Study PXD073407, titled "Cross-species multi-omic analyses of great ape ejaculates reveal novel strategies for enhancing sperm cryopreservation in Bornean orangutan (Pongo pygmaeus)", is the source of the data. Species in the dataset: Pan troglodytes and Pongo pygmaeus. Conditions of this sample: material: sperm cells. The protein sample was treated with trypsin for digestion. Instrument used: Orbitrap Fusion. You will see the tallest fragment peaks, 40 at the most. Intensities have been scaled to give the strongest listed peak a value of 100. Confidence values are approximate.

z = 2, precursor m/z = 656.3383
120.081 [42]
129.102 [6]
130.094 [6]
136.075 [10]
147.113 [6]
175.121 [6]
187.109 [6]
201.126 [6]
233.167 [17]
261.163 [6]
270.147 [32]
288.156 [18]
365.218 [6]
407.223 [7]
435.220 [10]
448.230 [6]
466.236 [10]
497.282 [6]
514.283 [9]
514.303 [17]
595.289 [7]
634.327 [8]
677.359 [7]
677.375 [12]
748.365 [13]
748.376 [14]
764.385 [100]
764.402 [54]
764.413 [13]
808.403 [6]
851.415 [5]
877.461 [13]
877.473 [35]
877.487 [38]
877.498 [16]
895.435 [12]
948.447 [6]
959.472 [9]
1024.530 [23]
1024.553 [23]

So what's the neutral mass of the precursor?
That works out to 1310.662 Da: (m/z − 1.00728) × 2.

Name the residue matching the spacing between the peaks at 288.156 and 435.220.
The peaks are 147.064 apart, matching phenylalanine (F) with residue mass 147.068.

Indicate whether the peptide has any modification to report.
No modification to report.

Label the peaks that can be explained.
immonium F at 120.081 | immonium Y at 136.075 | y1 at 175.121 | internal SL at 201.126 | internal LF-CO at 233.167 | internal LF at 261.163 | b3-H2O at 270.147 | b3 at 288.156 | b4 at 435.220 | y4 at 514.303 | y5 at 677.359 | y6 at 764.402 | b8-H2O at 877.461 | y7 at 877.473 | y8 at 1024.553

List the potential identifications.
SSLFISYPLER
Estimated probability: 90%

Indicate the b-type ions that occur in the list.
b3 and b4.